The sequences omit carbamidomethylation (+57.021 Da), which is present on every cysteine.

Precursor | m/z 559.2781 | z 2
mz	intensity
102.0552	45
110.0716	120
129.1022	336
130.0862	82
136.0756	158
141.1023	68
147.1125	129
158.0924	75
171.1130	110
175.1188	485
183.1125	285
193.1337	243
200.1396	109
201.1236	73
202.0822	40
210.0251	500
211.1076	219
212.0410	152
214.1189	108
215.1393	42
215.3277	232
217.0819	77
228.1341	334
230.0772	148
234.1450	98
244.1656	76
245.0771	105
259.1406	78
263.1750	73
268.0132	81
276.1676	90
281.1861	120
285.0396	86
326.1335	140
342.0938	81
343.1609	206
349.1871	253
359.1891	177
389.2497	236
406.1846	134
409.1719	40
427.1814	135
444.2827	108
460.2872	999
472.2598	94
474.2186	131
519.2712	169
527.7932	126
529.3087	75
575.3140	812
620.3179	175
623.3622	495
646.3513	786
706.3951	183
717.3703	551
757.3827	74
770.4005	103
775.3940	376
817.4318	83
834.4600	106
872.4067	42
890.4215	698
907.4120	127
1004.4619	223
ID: LNDEAN(+0.98)ALTR
P(correct): 99%
Modifications: deamidation on N6
Error: +0.5 ppm
Intensity explained: 50%
Bonds covered: 9 of 9
Precursor neutral mass: 1116.542 Da
Assigned peaks: 175.12 is y1 +R, 276.17 is y2 +T, 389.25 is y3 +L, 460.29 is y4 +A, 575.31 is y5 +N(+0.98), 646.35 is y6 +A, 775.39 is y7 +E, 890.42 is y8 +D, 1004.46 is y9 +N, 228.13 is b2 +LN, 343.16 is b3 +D, 158.09 is y1-NH3, 259.14 is y2-NH3, 757.38 is y7-H2O, 872.41 is y8-H2O, 211.11 is b2-NH3, 326.13 is b3-NH3, 200.14 is a2, 202.08 is internal ND-CO, 215.14 is internal LT, 217.08 is internal DE-CO, 230.08 is internal ND, 245.08 is internal DE, 102.06 is imm(E)

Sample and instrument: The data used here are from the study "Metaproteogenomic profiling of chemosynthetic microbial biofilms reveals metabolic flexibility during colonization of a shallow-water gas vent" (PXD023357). The sample: organism: microbial mat metagenome (Epsilon- and Gammaproteobacteria); material: filamentous microbial biofilm; setting: shallow-water marine gas vent, about 3 m depth; extract: total protein, Laemmli buffer and urea, in-gel trypsin digest; method: label-free nanoLC-MS/MS, C18, Q Exactive HF, data-dependent acquisition. Proteins were subjected to digestion with trypsin.